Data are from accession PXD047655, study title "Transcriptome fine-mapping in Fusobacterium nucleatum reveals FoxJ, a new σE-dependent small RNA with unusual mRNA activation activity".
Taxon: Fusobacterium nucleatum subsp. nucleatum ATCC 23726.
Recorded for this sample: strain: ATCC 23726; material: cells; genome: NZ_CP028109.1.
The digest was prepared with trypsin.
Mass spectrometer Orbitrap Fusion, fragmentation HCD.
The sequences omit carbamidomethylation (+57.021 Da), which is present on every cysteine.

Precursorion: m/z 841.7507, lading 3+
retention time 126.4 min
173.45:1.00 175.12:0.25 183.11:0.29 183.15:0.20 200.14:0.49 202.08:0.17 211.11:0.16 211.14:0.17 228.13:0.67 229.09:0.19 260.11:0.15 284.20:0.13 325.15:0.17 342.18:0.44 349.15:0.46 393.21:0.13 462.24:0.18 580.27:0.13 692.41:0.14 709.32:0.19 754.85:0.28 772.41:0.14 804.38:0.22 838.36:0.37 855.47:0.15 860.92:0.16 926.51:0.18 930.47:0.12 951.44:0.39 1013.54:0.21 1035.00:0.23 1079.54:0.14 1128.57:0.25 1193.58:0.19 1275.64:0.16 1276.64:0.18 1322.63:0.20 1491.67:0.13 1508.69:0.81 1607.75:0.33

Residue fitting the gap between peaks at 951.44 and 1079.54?
The separation is 128.10, consistent with lysine (K) at residue mass 128.09.

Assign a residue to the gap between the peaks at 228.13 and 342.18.
The spacing of 114.05 matches asparagine (N), whose residue mass is 114.04.

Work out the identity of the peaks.
175.12 y1 | 580.27 y4 | 709.32 y5 | 838.36 y6 | 951.44 y7 | 1079.54 y8 | 1193.58 y9 | 1322.63 y10 | 1508.69 y12 | 754.85 y12++ | 1607.75 y13 | 804.38 y13++ | 860.92 y14++ | 1035.00 y17++ | 228.13 b2 | 342.18 b3 | 1491.67 y12-NH3 | 211.11 b2-NH3 | 325.15 b3-NH3 | 200.14 a2 | 202.08 int. SN | 229.09 int. NN | 349.15 int. SNF | 462.24 int. LSNF

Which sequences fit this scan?
LNNLSNFLVGEENKLEEEFER
ID confidence: 99%
Not ruled out: none in contention
Likely interfering peptide: GAMFFDSAYSFGIIR/2 at m/z 841.41, with 260.11 b3 | 692.41 y6 | 855.47 y7 | 926.51 y8 | 1013.54 y9 | 1128.57 y10 | 1275.64 y11